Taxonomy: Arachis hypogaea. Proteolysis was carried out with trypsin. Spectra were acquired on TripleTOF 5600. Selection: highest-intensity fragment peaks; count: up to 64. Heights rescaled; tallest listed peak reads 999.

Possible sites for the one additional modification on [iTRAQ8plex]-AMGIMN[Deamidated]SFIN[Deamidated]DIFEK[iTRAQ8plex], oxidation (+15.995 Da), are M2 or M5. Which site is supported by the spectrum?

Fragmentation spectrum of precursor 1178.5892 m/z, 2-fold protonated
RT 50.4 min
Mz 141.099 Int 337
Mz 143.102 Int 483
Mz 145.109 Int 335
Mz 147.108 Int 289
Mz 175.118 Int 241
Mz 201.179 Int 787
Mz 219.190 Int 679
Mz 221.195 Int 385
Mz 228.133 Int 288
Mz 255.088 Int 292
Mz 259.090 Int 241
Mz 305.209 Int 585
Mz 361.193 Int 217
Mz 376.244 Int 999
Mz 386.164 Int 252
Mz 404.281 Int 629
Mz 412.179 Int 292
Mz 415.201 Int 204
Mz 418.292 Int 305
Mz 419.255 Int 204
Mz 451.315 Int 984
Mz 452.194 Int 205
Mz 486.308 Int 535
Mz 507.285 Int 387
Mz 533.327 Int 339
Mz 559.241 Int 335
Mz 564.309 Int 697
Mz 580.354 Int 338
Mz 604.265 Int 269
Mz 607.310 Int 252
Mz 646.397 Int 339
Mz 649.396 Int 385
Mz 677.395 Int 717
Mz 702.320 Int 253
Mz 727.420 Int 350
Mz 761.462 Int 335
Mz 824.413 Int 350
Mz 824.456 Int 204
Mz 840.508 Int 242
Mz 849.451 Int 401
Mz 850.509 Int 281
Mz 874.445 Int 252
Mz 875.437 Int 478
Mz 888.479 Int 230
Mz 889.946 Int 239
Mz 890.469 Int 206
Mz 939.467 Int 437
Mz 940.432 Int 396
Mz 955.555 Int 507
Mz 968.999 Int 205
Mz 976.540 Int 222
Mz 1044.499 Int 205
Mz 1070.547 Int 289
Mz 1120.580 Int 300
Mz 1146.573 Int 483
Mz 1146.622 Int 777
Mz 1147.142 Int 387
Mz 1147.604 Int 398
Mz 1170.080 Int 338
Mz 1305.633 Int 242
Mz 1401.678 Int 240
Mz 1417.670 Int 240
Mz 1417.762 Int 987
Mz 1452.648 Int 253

The answer is M5, corresponding to [iTRAQ8plex]-AMGIM[Oxidation]N[Deamidated]SFIN[Deamidated]DIFEK[iTRAQ8plex]. The observation of b2 at 507.285, b3 at 564.309 and b4 at 677.395 is consistent with M5 and inconsistent with M2.

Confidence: secure, 98%
Fragment ions:
- cleaved tag, 305.209
- b1, 376.244
- y1, 451.315
- b2, 507.285
- b3, 564.309
- y2, 580.354
- a4, 649.396
- b4, 677.395
- y3, 727.420
- b5, 824.413
- y4, 840.508
- b6, 939.467
- y5, 955.555
- y6, 1070.547
- precursor-NH3(2+), 1170.080
- b10, 1401.678
- y9, 1417.762